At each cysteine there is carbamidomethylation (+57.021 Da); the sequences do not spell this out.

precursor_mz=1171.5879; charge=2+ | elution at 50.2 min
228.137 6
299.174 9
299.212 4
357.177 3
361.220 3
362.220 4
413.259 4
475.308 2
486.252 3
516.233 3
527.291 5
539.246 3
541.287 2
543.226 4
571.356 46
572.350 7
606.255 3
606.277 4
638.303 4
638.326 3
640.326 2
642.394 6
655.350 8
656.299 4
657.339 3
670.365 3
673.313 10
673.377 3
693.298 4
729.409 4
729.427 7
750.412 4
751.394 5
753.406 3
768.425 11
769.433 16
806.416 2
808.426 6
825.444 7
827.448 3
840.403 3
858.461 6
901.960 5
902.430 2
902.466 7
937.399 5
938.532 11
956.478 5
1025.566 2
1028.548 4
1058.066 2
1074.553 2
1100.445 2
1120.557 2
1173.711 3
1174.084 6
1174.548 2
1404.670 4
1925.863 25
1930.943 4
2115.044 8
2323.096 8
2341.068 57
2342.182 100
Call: VQAINELGLSDESQESAPLSVR
Certainty: 0.99
Chemical formula: C98H164N28O38
Calculated monoisotopic mass: 2341.1761 Da
Precursor neutral mass: 2341.161 Da
Peak labels:
- 2342.182: parent
- 571.356: y5
- 938.532: b9
- 768.425: b7
- 299.174: b3
- 2115.044: y20
- 655.350: b6
- 729.427: y7
- 825.444: b8
- 858.461: y8
- 808.426: b8-17
- 228.137: b2
- 642.394: y6
- 751.394: b7-17
- 1404.670: y13
- 1930.943: y18
- 750.412: b7-18
- 638.303: b6-17
- 361.220: y3
- 357.177: internal-INE
- 1025.566: b10

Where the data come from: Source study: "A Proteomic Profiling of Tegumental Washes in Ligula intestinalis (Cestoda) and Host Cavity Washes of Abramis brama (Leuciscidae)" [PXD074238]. The proteins had been digested by trypsin. MS used: timsTOF Pro.